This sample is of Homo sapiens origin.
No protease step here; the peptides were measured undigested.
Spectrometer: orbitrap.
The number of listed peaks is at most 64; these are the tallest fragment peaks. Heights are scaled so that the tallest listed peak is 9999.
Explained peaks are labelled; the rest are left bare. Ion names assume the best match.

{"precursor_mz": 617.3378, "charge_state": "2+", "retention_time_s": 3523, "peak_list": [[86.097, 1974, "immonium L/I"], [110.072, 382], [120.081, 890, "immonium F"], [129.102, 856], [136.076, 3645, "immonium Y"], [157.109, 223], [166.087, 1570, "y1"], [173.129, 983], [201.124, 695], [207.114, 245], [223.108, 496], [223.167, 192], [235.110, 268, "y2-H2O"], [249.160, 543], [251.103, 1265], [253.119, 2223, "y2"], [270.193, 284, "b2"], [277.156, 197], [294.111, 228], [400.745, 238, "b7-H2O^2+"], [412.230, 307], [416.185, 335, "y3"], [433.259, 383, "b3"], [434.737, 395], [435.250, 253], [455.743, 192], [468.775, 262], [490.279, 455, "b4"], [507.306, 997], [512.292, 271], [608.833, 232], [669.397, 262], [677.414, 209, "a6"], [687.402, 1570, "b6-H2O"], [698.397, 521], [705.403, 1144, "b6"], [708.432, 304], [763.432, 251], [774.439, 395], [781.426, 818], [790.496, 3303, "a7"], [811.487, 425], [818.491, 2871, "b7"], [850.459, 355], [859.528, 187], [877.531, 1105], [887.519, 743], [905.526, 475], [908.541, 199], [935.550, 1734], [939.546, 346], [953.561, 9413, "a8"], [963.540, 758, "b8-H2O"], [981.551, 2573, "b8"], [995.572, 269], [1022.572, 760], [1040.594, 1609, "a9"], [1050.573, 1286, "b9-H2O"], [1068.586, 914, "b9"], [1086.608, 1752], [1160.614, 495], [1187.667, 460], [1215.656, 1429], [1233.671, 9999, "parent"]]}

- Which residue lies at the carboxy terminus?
  F (phenylalanine).

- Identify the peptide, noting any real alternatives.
  RLYGKSLYSF
Certainty: 99%

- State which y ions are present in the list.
  y1, y2 and y3.

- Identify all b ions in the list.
  b2, b3, b4, b6, b7, b8 and b9.

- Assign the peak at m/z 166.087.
  Ion: y1. m/z: 166.087. Corresponds to the last residue (F), charge 1+.

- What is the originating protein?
  Annexin A4 (ANXA4, P09525), residues 289 to 298.